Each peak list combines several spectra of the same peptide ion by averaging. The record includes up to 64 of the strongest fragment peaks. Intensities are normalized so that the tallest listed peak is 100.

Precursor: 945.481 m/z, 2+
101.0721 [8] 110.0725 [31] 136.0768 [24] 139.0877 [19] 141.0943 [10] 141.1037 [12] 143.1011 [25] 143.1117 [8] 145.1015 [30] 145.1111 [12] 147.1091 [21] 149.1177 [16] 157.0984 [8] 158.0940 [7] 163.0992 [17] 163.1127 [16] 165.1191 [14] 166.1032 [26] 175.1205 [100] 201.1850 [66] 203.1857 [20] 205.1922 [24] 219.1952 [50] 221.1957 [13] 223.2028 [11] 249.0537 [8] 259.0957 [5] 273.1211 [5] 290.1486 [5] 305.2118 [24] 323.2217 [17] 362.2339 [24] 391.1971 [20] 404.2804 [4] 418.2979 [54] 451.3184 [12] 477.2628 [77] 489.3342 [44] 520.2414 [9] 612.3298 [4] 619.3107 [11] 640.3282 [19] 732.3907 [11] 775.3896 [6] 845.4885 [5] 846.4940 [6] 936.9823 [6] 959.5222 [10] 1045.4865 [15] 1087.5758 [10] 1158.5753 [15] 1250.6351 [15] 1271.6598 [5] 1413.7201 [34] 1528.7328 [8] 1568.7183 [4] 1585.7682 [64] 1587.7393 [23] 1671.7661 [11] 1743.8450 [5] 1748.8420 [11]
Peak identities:
* 175.1205 = y1
* 290.1486 = y2
* 391.1971 = y3
* 520.2414 = y4
* 619.3107 = y5
* 732.3907 = y6
* 845.4885 = y7
* 959.5222 = y8
* 1087.5758 = y9
* 1250.6351 = y10
* 1413.7201 = y11
* 1528.7328 = y12
* 362.2339 = b1
* 477.2628 = b2
* 640.3282 = b3
* 1045.4865 = b6
* 1158.5753 = b7
* 1271.6598 = b8
* 158.0940 = y1-NH3
* 273.1211 = y2-NH3
* 612.3298 = a3
* 936.9823 = parent-NH3(2+)
* 101.0721 = Imm-Q
* 136.0768 = Imm-Y
* 305.2118 = tag ion
Top hit: (+304.21)-GDYYQNLIVETDR - secure
Modified residues: an iTRAQ 8-plex tag on the N-terminus
Share of listed intensity explained: 40%
Cleavages seen: 12 of 12
Order taken from the database: none

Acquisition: The sample originates from Escherichia coli. For these spectra the fragmentation method was HCD.